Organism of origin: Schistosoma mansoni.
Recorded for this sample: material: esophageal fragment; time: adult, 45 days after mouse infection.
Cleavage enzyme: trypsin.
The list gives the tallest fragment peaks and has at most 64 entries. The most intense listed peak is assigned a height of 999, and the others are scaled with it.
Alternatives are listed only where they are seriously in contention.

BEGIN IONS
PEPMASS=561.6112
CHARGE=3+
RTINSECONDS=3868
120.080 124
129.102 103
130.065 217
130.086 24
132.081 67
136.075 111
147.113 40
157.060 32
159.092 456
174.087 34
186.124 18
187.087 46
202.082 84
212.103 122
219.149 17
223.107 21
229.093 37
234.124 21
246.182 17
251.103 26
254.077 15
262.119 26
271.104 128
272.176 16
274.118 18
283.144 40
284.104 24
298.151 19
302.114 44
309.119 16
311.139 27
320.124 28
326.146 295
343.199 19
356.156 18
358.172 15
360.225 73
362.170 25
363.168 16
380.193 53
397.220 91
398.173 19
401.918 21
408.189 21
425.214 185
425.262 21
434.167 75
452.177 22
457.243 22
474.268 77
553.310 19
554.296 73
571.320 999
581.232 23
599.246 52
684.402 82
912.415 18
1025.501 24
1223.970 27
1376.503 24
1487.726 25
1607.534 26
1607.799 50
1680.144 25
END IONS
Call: NSSYFVDWIPNNVK [99%]
Mods: none
Molecular formula: C78H111N19O23
Calculated monoisotopic mass: 1681.8100 Da
Mass error: +1.0 ppm
Matched intensity: 79%
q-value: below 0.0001
Protein: Tubulin beta chain (A0A3Q0KDZ1)
Residues: 337-350
Species: Schistosoma mansoni
Measured neutral mass: 1681.812 Da
Order not shown by the fragments: N1-S2, S3-Y4, V6-W8
Identified fragments: immonium F at 120.080, y1-H2O at 129.102, y1-NH3 at 130.086, immonium Y at 136.075, y1 at 147.113, immonium W at 159.092, a2 at 174.087, b2 at 202.082, int PN at 212.103, int SY-CO at 223.107, int NN at 229.093, y2 at 246.182, int SY at 251.103, b3-H2O at 271.104, int DW-CO at 274.118, int YF-CO at 283.144, int DW at 302.114, int YF at 311.139, int PNN at 326.146, y3-NH3 at 343.199, y3 at 360.225, int FVD at 362.170, int WIP at 397.220, int SYF at 398.173, int PNNV at 425.214, b4-H2O at 434.167, b4 at 452.177, y4-NH3 at 457.243, y4 at 474.268, y5-NH3 at 554.296, y5 at 571.320, b5-H2O at 581.232, b5 at 599.246, y6 at 684.402